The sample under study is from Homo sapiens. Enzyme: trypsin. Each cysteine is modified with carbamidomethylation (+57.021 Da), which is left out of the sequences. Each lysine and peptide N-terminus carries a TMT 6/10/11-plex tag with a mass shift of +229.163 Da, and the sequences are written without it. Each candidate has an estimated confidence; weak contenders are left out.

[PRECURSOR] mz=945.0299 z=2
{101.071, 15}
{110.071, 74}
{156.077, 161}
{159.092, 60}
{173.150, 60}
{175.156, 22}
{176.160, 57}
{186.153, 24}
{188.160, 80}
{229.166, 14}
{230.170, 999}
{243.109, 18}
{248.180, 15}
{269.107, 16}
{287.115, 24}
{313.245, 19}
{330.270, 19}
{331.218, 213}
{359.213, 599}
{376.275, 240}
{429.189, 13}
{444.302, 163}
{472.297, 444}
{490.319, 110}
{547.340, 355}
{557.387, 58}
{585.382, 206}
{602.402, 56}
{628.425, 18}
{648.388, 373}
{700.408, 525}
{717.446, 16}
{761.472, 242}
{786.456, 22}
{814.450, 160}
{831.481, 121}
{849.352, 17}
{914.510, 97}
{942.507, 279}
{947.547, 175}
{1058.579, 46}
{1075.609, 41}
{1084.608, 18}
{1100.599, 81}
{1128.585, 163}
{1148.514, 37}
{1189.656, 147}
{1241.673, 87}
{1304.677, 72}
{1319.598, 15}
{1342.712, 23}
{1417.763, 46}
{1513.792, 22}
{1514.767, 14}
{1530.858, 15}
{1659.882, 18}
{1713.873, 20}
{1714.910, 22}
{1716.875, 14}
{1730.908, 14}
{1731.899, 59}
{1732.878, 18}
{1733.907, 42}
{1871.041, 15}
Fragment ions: 376.275 is y1 +K, 490.319 is y2 +N, 547.340 is y3 +G, 648.388 is y4 +T, 761.472 is y5 +L, 947.547 is y6 +W, 1075.609 is y7 +Q, 1189.656 is y8 +N, 1304.677 is y9 +D, 1417.763 is y10 +L, 1530.858 is y11 +L, 359.213 is b1 +E, 472.297 is b2 +L, 585.382 is b3 +L, 700.408 is b4 +D, 814.450 is b5 +N, 942.507 is b6 +Q, 1128.585 is b7 +W, 1241.673 is b8 +L, 1342.712 is b9 +T, 1513.792 is b11 +GN, 1058.579 is y7-NH3, 331.218 is a1, 444.302 is a2, 557.387 is a3, 786.456 is a5, 914.510 is a6, 1100.599 is a7, 243.109 is NQ internal, 429.189 is NQW internal, 101.071 is immonium Q, 159.092 is immonium W, 230.170 is cleaved tag
Top hit: ELLDNQWLTGNK
Reliability: 99%
Molecular formula: C79[13C]8H139N19[15N]2O25
Precursor error: -0.4 ppm
Explained intensity: 85%
Measured neutral mass: 1888.045 Da
Residues whose order the peaks leave open: none